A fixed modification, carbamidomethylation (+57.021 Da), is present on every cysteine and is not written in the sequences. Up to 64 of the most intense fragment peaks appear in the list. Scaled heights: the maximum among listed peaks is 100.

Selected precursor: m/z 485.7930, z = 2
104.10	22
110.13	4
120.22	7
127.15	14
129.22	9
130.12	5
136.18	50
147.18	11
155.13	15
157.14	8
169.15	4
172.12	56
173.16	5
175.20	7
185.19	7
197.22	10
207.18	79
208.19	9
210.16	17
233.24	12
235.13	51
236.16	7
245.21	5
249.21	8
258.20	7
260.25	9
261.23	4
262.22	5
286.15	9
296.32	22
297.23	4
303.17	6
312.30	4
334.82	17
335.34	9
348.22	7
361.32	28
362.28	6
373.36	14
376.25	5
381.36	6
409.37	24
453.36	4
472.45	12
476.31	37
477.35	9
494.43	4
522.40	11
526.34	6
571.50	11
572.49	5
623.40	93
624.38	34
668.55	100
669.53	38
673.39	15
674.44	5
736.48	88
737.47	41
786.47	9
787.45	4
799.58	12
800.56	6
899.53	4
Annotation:
104.10  Imm-M
129.22  y1-H2O
147.18  y1
155.13  b2-NH3
172.12  b2
260.25  y2
286.15  b3-NH3
303.17  b3
334.82  y6²⁺
373.36  y3
472.45  y4
476.31  prec-H2O²⁺
571.50  y5
572.49  y5 iso1
668.55  y6
669.53  y6 iso1
799.58  y7
800.56  y7 iso1
Top hit: GNMPVVLLK (0.99)
Modifications: none | Chemical formula: C44H79N11O11S | Calculated mass: 969.5681 Da | Precursor error: +3.4 ppm | Matched intensity: 34% | Bond coverage: 7 of 8 | Protein: Thermosome (Nmar_1792, A9A3Y8) | Residues: 9-17 | Residues the ladder does not order: G1-N2

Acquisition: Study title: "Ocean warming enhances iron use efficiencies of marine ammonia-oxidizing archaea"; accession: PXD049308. Species of origin: Nitrosopumilus maritimus SCM1. Conditions of this sample: strain: SCM1; material: whole cells; medium: trace metal clean medium with 1 mM ammonia. Cleavage enzyme: trypsin. The peptides were measured on Orbitrap Fusion. Low-resolution MS/MS; allow 0.5 m/z on fragment masses.